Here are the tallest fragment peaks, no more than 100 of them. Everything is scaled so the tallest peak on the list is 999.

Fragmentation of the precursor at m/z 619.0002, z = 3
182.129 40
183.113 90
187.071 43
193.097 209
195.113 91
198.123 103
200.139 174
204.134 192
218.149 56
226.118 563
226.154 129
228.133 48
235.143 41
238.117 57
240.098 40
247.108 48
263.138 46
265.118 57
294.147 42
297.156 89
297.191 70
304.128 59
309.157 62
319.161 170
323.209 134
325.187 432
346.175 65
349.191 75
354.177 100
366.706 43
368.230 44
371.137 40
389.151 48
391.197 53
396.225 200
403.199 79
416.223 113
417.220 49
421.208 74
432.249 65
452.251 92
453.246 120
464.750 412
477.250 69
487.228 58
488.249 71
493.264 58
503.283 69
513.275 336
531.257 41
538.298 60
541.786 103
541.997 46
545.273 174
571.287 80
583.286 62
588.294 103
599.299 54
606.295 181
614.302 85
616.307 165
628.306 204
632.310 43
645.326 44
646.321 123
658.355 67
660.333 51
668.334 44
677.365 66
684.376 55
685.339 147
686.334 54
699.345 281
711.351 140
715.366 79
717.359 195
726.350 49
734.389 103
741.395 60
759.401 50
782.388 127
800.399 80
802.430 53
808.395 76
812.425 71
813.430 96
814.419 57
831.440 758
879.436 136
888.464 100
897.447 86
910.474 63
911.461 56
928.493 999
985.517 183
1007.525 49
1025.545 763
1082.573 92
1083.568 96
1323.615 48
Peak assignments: 928.493 y8; 1025.545 y9; 831.440 y7; 226.118 b2; 325.187 internal PQV; 464.750 y8 2+; 513.275 y9 2+; 699.345 b6-H2O; 717.359 b6; 606.295 y5; 200.139 y2-H2O; 616.307 b5; 685.339 internal PKEQMA; 711.351 internal PPKEQM; 323.209 internal PPK; 226.154 internal PK; 453.246 b4; 416.223 y7 2+; 198.123 a2; 734.389 y6; 354.177 b3; 452.251 internal PPKE; 195.113 internal PP; 349.191 y3; 812.425 b7-H2O; 488.249 internal PQVY; 477.250 y4; 677.365 internal PPPKEQ; 910.474 b8-NH3; 265.118 internal YT; 814.419 y7-NH3; 911.461 y8-NH3; 218.149 y2; 391.197 internal QVY; 1007.525 b9-NH3; 228.133 internal QV; 389.151 internal EQM; 247.108 internal YT-H2O; 263.138 internal VY; 235.143 internal VY-CO; 371.137 internal EQM-H2O
Likeliest peptide: [Carbamidomethyl]-APQVYTIPPPKEQMAK
Conf.: favoured
Observed mass: 1853.979 Da

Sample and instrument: The digest was prepared with trypsin. Fragment spectra were generated by HCD and measured on Q Exactive.